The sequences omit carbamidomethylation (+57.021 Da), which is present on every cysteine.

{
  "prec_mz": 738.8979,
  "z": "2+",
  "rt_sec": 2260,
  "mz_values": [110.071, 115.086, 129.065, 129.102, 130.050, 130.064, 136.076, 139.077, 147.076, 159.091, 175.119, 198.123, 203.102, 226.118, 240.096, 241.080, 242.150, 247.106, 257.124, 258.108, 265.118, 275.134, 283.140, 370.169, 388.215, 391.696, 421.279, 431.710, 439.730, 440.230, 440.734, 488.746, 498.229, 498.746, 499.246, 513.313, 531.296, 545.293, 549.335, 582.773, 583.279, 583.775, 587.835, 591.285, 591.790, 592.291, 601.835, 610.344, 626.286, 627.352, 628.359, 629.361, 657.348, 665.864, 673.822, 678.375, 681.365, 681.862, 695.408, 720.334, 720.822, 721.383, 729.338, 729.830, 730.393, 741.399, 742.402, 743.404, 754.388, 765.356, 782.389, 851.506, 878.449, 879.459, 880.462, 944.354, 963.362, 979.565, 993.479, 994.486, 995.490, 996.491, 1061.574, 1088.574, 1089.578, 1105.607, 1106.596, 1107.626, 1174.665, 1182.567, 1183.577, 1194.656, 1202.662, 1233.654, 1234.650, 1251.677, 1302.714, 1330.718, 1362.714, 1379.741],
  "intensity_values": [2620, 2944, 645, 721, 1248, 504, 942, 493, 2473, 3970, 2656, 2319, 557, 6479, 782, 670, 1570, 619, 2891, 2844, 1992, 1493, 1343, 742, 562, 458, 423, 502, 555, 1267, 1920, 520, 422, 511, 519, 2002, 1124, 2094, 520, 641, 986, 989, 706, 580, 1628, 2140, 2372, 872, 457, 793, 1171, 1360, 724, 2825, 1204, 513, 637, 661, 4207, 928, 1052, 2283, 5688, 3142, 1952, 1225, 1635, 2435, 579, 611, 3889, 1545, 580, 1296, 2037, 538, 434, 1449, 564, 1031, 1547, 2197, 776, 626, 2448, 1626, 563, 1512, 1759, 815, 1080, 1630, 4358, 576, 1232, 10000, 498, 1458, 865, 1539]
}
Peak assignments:
y_1-H2O	129.065
y_1-NH3	130.050
y_1	147.076
y_2-H2O	257.124
y_2-NH3	258.108
y_2	275.134
internal QGP	283.140
b_4	370.169
y_3	388.215
b_7^2+	391.696
internal PPLL	421.279
b_8-NH3^2+	431.710
b_8^2+	440.230
b_9^2+	488.746
b_5	498.229
b_10^2+	545.293
internal PPLLQ	549.335
b_11^2+	601.835
b_6	626.286
b_12-NH3^2+	657.348
b_12^2+	665.864
y_6-NH3	678.375
y_6	695.408
precursor-NH3^2+	730.393
b_7-NH3	765.356
b_7	782.389
y_7	851.506
y_8	979.565
b_10	1089.578
y_9	1107.626
a_11	1174.665
b_11	1202.662
b_12	1330.718
First choice: SQGPQQRPPLLQQ
Chance of being right: 99%
Modifications: none; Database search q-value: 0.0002; Cleavage: one end was not made by the enzyme

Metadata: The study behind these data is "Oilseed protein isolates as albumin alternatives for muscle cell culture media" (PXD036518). Experimental condition: organism: Brassica napus; material: rapeseed protein isolate; extract: alkaline extraction, acid precipitation, soluble at pH 7.2, ultrafiltration 3 kDa. The proteins had been digested by trypsin. Instrument = Orbitrap Exploris 480; fragmentation = HCD.